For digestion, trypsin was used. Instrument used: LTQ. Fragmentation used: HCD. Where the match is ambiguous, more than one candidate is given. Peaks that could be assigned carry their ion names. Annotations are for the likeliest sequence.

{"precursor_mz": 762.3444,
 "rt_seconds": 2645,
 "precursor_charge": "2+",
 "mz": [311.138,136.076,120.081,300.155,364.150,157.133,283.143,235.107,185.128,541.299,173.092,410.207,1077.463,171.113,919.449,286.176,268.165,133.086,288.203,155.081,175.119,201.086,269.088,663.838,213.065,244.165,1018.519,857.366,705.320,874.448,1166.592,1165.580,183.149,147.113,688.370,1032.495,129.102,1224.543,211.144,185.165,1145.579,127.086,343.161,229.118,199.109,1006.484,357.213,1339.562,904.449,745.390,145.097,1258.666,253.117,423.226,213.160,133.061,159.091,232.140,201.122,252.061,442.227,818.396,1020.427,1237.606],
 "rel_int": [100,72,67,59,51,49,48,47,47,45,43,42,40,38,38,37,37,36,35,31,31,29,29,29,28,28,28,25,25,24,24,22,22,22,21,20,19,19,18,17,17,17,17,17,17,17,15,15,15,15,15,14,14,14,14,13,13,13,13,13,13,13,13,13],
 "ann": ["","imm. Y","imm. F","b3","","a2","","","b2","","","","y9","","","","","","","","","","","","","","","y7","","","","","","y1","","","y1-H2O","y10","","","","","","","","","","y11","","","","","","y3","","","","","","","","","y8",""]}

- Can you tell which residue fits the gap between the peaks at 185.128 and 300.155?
  Measured gap 115.027 versus residue mass 115.027: a match to aspartate (D).

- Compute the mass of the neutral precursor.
  The neutral mass is 1522.674 Da, from (m/z − 1.00728) × 2.

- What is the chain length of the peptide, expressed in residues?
  Residues: 13.

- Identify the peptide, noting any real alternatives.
  LADFGYSTDMFEK [strong]

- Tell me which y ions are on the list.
  y1, y3, y7, y8, y9, y10 and y11.

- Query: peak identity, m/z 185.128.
  The ion b2 gives the peak at m/z 185.128; it corresponds to the first 2 residues (LA), charge 1+.

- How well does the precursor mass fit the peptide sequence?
  The calculated m/z comes out at 762.3398, for an error of +6.1 ppm.

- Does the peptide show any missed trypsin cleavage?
  None were missed.